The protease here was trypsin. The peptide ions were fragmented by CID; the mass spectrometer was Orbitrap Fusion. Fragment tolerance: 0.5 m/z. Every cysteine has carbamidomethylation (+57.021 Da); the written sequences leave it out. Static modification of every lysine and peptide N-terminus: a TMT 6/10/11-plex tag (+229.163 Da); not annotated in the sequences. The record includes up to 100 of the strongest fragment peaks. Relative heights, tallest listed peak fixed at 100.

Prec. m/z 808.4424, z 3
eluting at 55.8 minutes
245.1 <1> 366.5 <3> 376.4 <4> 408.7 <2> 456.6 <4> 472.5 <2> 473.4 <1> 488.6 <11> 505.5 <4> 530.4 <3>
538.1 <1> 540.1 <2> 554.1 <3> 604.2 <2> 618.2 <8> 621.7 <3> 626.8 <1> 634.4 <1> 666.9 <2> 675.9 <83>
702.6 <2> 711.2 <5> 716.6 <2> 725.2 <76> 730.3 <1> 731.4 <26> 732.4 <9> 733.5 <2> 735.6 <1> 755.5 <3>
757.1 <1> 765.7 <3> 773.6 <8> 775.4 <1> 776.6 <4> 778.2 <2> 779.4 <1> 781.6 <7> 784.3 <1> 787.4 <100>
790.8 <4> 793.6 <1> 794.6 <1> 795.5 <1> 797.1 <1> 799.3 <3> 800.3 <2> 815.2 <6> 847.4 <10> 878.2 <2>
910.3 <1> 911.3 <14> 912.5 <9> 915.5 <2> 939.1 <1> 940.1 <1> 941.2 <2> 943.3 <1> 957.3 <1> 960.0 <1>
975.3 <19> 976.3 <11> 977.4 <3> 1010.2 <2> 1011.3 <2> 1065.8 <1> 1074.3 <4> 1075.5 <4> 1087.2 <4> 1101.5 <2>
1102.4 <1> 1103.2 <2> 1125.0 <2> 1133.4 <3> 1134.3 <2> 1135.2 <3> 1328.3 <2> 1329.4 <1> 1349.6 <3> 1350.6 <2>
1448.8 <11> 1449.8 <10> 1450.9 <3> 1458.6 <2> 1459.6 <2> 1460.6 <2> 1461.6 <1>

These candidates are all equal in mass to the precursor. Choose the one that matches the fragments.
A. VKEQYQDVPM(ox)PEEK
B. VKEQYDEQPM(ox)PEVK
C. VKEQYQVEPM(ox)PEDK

A - VKEQYQDVPM(ox)PEEK.

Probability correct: 0.99
What each peak is: 376.4 y1+ +K, 731.4 y4+ +PEE, 975.3 y6+ +PM(ox), 488.6 y6++, 1074.3 y7+ +V, 1349.6 b7+, 675.9 b7++, 1448.8 b8+ +V, 725.2 b8++, 773.6 b9++ +P, 847.4 b10++ +M(ox), 787.4 a3+, 732.4 y4+ M+1, 976.3 y6+ M+1, 1350.6 b7+ M+1, 1449.8 b8+ M+1